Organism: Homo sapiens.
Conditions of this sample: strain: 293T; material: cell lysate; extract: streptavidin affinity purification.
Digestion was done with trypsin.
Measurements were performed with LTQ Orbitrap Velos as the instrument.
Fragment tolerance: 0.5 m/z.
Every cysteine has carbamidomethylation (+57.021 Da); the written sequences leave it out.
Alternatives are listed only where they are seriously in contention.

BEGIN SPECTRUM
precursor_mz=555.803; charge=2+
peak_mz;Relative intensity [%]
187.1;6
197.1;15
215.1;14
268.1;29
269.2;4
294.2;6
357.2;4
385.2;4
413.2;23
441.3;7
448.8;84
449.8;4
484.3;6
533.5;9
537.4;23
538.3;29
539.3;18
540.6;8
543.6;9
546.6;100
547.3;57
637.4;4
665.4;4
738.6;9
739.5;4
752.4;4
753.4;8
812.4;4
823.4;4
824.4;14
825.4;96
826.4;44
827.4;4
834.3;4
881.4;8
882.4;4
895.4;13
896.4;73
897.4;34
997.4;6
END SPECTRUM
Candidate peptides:
#1 LTAPEDVFSK[Label:2H(4)] - 99%
Molecular formula: C50H75[2H]4N11O17
From protein: Nuclear pore complex protein Nup205 (NUP205, Q92621)
Location: 1452-1461
Order taken from the database: P4-D6, F8-K10
Annotated peaks: {"y3+": 385.2, "y4+": 484.3, "y7+": 825.4, "y7++": 413.2, "y8+": 896.4, "y8++": 448.8, "y9+": 997.4, "b2+": 215.1, "b2-H2O+": 197.1, "b3-H2O+": 268.1, "a2+": 187.1, "prec-H2O++": 546.6, "y7+ M+1": 826.4, "y8+ M+1": 897.4}